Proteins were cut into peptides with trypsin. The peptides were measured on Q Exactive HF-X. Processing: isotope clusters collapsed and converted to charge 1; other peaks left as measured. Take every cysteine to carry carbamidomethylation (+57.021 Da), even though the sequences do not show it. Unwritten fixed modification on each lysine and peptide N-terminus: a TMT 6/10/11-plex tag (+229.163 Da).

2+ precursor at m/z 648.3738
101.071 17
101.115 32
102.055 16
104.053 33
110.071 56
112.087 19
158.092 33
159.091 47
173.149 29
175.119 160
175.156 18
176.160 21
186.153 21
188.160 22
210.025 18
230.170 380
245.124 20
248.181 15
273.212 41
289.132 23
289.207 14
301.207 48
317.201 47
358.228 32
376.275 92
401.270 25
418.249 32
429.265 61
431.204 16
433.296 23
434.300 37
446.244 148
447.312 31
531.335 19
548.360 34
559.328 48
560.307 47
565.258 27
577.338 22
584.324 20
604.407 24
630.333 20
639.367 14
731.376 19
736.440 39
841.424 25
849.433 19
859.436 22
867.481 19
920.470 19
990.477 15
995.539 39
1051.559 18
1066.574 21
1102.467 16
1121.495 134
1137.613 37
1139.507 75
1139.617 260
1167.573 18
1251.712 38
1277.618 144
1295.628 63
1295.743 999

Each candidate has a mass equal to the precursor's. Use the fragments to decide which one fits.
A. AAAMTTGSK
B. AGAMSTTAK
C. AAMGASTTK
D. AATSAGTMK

B = AGAMSTTAK. Matching b and y ions: 4 for A, 12 for B, 6 for C and 4 for D.

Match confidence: high
Marked peaks: [(104.053, "imm. M"), (230.170, "cleaved tag"), (273.212, "a1"), (301.207, "b1"), (358.228, "b2"), (376.275, "y1"), (401.270, "a3"), (429.265, "b3"), (447.312, "y2"), (531.335, "y3-NH3"), (548.360, "y3"), (560.307, "b4"), (639.367, "p-H2O²⁺"), (736.440, "y5"), (849.433, "b7"), (867.481, "y6"), (920.470, "b8"), (995.539, "y8"), (1295.743, "p")]